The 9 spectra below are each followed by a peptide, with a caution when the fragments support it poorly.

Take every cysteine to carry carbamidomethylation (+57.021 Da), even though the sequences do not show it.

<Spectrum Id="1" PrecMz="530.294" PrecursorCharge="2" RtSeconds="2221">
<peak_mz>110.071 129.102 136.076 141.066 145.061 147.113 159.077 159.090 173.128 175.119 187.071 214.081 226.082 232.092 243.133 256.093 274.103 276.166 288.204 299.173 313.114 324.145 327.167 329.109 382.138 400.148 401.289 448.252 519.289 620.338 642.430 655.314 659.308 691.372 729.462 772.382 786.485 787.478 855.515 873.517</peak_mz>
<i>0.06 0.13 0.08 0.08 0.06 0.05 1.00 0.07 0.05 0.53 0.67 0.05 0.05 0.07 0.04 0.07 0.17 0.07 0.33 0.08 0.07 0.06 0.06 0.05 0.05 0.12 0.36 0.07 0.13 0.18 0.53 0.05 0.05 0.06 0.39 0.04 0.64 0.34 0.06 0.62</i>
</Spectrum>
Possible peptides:
  DASGSIQLLR (high, 99%)
PTMs: none | Elemental formula: C44H78N14O16 | Matched intensity: 75%
Identified fragments: 159.077 is a2; 187.071 is b2; 786.485 is y7; 873.517 is y8; 175.119 is y1; 642.430 is y5; 729.462 is y6; 401.289 is y3; 288.204 is y2; 274.103 is b3; 400.148 is b5-H2O; 313.114 is b4-H2O; 256.093 is b3-H2O; 232.092 is internal SGS; 145.061 is internal SG; 214.081 is internal SGS-H2O; 772.382 is b8

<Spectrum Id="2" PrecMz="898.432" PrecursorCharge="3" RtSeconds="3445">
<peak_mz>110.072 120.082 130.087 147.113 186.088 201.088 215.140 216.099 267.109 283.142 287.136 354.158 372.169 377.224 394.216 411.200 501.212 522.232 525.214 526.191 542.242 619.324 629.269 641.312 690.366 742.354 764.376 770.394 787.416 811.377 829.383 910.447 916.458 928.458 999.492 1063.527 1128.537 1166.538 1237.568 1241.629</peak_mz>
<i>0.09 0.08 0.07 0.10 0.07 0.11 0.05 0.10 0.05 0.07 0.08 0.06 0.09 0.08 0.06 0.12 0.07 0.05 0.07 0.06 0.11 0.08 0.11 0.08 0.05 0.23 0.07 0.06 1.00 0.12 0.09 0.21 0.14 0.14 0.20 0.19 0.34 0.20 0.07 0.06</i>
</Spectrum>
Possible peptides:
  YHEQLTVAEITNACFEPANQMVK (fairly high, 90%)
PTMs: only the fixed ones | Elemental formula: C117H181N31O38S2 | Matched intensity: 48%
Identified fragments: 787.416 is y7; 1063.527 is y9; 916.458 is y8; 411.200 is internal PANQ; 542.242 is internal PANQM; 147.113 is y1; 110.072 is immonium H; 619.324 is y5; 287.136 is internal TNA; 120.082 is immonium F; 377.224 is y3; 641.312 is internal PANQMV; 283.142 is internal PAN; 130.087 is y1-NH3; 394.216 is y7^2; 770.394 is y7-NH3; 690.366 is y6

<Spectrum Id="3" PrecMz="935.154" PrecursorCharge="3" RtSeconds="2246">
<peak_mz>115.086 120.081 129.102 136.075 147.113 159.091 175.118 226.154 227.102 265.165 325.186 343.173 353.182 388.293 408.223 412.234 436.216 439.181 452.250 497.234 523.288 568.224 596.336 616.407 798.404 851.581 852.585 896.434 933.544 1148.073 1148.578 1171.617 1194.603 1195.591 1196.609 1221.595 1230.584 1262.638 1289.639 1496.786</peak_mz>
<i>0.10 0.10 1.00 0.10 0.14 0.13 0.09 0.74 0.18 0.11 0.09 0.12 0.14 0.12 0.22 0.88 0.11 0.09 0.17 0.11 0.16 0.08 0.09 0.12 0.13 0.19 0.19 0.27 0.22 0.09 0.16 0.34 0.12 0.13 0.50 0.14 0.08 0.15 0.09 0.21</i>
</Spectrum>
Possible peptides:
  PKWPPEDEISKPEVPEDVDLDLKK (fairly high, 90%)
PTMs: none | Elemental formula: C127H199N29O42 | Matched intensity: 59%
Identified fragments: 129.102 is y1-H2O; 412.234 is b3; 226.154 is b2; 1196.609 is y21^2; 1171.617 is y10; 1496.786 is y13; 227.102 is internal PE; 1148.578 is y20^2+i; 147.113 is y1; 159.091 is immonium W; 388.293 is y3; 616.407 is y5; 439.181 is internal PPED; 1148.073 is y20^2; 1289.639 is y22^2; 568.224 is internal PPEDE

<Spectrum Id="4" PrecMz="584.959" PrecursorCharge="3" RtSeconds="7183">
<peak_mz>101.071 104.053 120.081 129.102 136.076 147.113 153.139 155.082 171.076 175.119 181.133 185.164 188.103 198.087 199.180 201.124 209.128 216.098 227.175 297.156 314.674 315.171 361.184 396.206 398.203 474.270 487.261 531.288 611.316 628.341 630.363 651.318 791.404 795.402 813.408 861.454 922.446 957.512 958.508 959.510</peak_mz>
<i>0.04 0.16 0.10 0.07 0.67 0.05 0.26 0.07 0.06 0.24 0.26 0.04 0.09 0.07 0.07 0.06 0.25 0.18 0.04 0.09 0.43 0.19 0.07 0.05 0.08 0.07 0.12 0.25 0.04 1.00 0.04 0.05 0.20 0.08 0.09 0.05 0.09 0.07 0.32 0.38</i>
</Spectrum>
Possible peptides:
  NTVLSGGTTMYPGIADR (high, 99%)
PTMs: none | Elemental formula: C74H121N21O26S | Matched intensity: 60%
Identified fragments: 628.341 is y6; 136.076 is immonium Y; 314.674 is y6^2; 531.288 is y5; 175.119 is y1; 791.404 is y7; 216.098 is b2; 104.053 is immonium M; 297.156 is b3-H2O; 188.103 is a2; 922.446 is y8; 813.408 is b9-H2O; 361.184 is y3; 198.087 is b2-H2O; 155.082 is internal PG; 474.270 is y4; 201.124 is internal TV; 396.206 is y7^2; 611.316 is b7-H2O

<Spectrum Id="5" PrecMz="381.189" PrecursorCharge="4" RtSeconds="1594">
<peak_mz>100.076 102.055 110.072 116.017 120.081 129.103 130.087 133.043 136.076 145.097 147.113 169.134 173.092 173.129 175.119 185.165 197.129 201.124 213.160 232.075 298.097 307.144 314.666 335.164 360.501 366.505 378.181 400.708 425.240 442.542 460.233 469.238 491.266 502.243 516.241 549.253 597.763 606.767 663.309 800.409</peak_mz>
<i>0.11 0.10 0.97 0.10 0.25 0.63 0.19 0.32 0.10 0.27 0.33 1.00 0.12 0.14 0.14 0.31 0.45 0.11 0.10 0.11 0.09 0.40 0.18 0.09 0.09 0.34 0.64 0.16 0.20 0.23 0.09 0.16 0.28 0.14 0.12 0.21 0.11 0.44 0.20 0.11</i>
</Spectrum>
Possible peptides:
  PVIDCHTAHIACK (low, 50%)
  PVLDCHTAHIACK (low, 50%)
Identified fragments (first sequence): 169.134 is a2; 110.072 is immonium H; 378.181 is y3; 129.103 is y1-H2O; 197.129 is b2; 606.767 is y10^2; 307.144 is y2; 366.505 is y9^3; 147.113 is y1; 133.043 is immonium C(cam); 185.165 is internal VI-CO; 491.266 is y4; 145.097 is internal TA-CO; 442.542 is y11^3; 549.253 is y9^2; 425.240 is b4; 663.309 is y11^2; 130.087 is y1-NH3; 314.666 is y5^2; 400.708 is y7^2; 469.238 is y8^2; 173.092 is internal TA; 516.241 is b9^2; 800.409 is y7; 232.075 is internal AC; 597.763 is y10-H2O^2; 213.160 is internal VI; 460.233 is y8-H2O^2; 298.097 is internal CH

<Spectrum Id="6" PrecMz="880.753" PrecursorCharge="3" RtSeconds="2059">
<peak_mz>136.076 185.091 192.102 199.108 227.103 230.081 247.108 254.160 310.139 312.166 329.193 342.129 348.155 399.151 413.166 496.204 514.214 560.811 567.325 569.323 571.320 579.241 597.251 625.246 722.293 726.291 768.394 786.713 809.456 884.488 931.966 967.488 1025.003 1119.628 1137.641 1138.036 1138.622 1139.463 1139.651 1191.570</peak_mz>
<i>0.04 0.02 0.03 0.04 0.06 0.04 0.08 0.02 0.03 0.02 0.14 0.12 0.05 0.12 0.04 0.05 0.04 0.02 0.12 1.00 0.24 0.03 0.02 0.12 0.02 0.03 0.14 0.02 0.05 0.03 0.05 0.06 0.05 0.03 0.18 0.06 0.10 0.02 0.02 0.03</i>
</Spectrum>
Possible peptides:
  YTTPEDATPEPGEDPRVTRAKYF (fairly high, 90%)
PTMs: none | Elemental formula: C117H174N30O40 | Matched intensity: 56%
Identified fragments: 569.323 is y9^2; 1137.641 is y9; 768.394 is y13^2; 247.108 is b2-H2O; 1138.036 is y20^2; 967.488 is y17^2; 348.155 is b3-H2O; 1025.003 is y18^2; 931.966 is y16^2; 136.076 is immonium Y; 199.108 is internal TP; 413.166 is internal PEDA; 884.488 is y7; 1119.628 is y9-H2O; 560.811 is y9-NH3^2; 254.160 is internal PR

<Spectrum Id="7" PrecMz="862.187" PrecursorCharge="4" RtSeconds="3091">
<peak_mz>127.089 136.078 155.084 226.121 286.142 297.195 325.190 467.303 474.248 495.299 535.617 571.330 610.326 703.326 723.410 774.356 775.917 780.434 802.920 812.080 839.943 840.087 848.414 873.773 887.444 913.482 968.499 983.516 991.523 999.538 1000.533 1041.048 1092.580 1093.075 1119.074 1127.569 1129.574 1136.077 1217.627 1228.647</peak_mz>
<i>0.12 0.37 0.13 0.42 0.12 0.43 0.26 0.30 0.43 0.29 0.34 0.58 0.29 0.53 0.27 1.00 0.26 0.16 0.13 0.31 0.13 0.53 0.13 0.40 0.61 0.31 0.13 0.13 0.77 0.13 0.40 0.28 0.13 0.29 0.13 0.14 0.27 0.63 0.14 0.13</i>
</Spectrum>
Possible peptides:
  IAIGIDLGTTYSCVGVFQHGKVEIIANDQGNR (fairly high, 90%)
PTMs: only the fixed ones | Elemental formula: C150H241N43O48S | Matched intensity: 46%
Identified fragments: 774.356 is y7; 991.523 is y18^2; 887.444 is y8; 703.326 is y6; 474.248 is y4; 1000.533 is y9; 136.078 is immonium Y; 913.482 is y16^2; 1041.048 is y19^2; 1129.574 is y10; 775.917 is y14^2; 1228.647 is y11; 983.516 is y9-NH3; 839.943 is y15^2; 286.142 is internal GID

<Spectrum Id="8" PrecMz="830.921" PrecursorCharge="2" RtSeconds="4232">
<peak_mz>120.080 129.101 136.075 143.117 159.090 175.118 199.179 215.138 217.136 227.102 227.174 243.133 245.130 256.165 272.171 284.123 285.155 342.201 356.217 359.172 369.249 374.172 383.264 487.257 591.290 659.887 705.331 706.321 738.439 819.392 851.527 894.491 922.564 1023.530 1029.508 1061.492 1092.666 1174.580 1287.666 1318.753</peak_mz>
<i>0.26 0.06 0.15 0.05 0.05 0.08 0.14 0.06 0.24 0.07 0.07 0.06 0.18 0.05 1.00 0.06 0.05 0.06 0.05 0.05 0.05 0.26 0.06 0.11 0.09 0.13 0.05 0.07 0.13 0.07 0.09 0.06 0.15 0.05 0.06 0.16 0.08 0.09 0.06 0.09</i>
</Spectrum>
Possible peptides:
  MLELINQLDGFDPR (high, 99%)
PTMs: none | Elemental formula: C73H117N19O23S | Matched intensity: 63%
Identified fragments: 272.171 is y2; 120.080 is immonium F; 374.172 is b3; 217.136 is a2; 245.130 is b2; 1061.492 is y9; 199.179 is internal LI-CO; 487.257 is b4; 591.290 is y5; 1174.580 is y10; 175.118 is y1; 227.174 is internal LI; 819.392 is y7; 215.138 is internal LE-CO; 243.133 is internal LE; 1287.666 is y11; 356.217 is internal LEL

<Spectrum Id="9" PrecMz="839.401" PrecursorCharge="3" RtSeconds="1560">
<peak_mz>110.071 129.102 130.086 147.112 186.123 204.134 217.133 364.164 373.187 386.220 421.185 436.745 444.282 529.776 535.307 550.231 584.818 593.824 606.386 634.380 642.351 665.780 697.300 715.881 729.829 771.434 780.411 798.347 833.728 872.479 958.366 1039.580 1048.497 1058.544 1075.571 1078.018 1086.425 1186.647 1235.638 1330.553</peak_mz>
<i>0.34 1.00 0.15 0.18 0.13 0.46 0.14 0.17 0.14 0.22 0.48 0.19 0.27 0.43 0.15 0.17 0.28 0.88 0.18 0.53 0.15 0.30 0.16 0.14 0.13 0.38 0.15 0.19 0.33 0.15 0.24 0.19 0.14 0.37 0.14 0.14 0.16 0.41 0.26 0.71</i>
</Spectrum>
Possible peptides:
  RHQLVHTGEKPFQCTFEGCGK (high, 99%)
PTMs: only the fixed ones | Elemental formula: C108H166N34O32S2 | Matched intensity: 89%
Identified fragments: 129.102 is y1-H2O; 593.824 is b10^2; 1330.553 is y11; 634.380 is b5; 421.185 is y4; 204.134 is y2; 529.776 is b9^2; 1186.647 is b10; 771.434 is b6; 1058.544 is b9; 110.071 is immonium H; 833.728 is precursor-NH3^3; 665.780 is y11^2; 584.818 is b10-H2O^2; 958.366 is y8; 386.220 is b6^2; 436.745 is b7^2; 798.347 is y7; 147.112 is y1; 606.386 is a5; 550.231 is y5; 364.164 is y3; 1086.425 is y9; 697.300 is y6; 535.307 is b4; 130.086 is y1-NH3; 872.479 is b7; 642.351 is b11^2; 373.187 is internal PFQ; 715.881 is b12^2; 1048.497 is b17^2; 729.829 is y12^2; 186.123 is y2-H2O

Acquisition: The biological source of the sample is Homo sapiens. Frag. method: HCD.